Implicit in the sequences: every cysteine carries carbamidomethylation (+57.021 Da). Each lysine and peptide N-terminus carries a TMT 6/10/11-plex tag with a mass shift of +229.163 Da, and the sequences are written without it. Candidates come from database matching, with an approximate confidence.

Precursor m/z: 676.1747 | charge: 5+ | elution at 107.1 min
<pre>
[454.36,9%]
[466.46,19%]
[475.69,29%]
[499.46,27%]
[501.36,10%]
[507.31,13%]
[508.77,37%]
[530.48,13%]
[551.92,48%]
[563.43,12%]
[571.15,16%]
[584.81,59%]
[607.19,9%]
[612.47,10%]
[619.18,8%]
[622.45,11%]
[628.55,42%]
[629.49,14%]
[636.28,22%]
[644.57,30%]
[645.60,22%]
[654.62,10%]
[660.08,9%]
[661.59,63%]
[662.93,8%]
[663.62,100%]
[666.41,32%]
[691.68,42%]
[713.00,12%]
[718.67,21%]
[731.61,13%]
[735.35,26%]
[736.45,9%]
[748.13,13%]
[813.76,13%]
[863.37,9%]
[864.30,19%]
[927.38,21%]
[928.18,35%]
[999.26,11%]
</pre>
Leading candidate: AEKPAANM[+15.9949]HVEVMIPVLAHEVEMK [0.95]
Calculated monoisotopic mass: 3375.8325 Da
Backbone bonds with an ion: 11 of 23
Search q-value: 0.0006
Protein match: Pyruvate, phosphate dikinase (PPDK, A0SNX6)
Residues: 688-711
Protein's organism: Paratrimastix pyriformis
Peak identities: y6(2+) = 501.36 | y2 = 507.31 | b12(3+) = 584.81 | b13(3+) = 628.55 | y3 = 636.28 | b8(2+) = 644.57 | b14(3+) = 666.41 | b9(2+) = 713.00 | b16(3+) = 731.61 | y4 = 735.35 | y4+i = 736.45 | y12(2+) = 813.76 | y5 or y21(3+) = 864.30 | y14(2+) = 927.38

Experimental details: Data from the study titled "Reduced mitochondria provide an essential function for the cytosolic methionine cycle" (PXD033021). The material is from Paratrimastix pyriformis. Experimental condition: material: cells; tmt channels: differential centrifugation subcellular fractions (LOPIT). For digestion, trypsin was used. Acquired on Orbitrap Fusion with CID. Fragments were measured at unit resolution, so match them within 0.5 m/z.